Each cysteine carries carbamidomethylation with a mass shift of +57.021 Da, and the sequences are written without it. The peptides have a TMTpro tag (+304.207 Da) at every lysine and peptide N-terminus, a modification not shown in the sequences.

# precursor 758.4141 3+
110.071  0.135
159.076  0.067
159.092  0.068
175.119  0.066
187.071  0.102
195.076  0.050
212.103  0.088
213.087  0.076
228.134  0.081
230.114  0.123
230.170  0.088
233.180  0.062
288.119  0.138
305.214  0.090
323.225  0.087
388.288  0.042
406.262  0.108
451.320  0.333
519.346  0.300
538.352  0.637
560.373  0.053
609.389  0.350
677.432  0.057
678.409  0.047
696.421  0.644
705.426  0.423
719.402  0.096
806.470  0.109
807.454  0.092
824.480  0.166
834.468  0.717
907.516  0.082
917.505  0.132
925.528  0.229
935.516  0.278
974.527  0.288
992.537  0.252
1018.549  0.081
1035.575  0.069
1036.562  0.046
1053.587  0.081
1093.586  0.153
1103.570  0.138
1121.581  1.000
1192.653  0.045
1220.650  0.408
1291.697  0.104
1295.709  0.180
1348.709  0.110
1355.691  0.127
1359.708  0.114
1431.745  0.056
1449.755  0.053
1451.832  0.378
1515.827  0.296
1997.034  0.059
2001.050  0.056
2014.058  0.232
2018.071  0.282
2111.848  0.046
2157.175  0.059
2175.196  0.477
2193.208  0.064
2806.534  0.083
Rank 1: TLWETGEVQTQSASK
Estimated confidence: 0.99
Mods: only the fixed ones; Calculated mass: 2272.2196 Da; Error: +0.4 ppm; Matched intensity: 71%; Protein: Lymphocyte-specific protein 1 (Lsp1, A0A8I5ZYW3); Taxon: Rattus norvegicus; Measured neutral mass: 2272.220 Da; Residues whose order the peaks leave open: none
Labelled peaks:
159.076,internal TG
159.092,imm(W)
187.071,internal GE
212.103,internal QT-H2O
228.134,internal VQ
230.114,internal QT
288.119,internal ETG
305.214,tag ion
406.262,b1
451.320,y1
519.346,b2
538.352,y2
609.389,y3
677.432,a3
678.409,y4-H2O
696.421,y4
705.426,b3
806.470,y5-H2O
807.454,y5-NH3
824.480,y5
834.468,b4
907.516,y6-H2O
917.505,b5-H2O
925.528,y6
935.516,b5
974.527,b6-H2O
992.537,b6
1035.575,y7-H2O
1036.562,y7-NH3
1053.587,y7
1093.586,a7
1103.570,b7-H2O
1121.581,b7
1192.653,a8
1220.650,b8
1348.709,b9
1431.745,b10-H2O
1449.755,b10

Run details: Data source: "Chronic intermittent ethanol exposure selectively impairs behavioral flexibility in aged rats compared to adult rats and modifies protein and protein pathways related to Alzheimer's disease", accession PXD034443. Organism of origin: Rattus norvegicus. Sample details: material: hippocampus; time: aged (70 weeks old at start); tmt mix: ethanol gavage and water gavage rats; fraction: 3. Proteins were digested with trypsin. Acquisition was done on Q Exactive HF.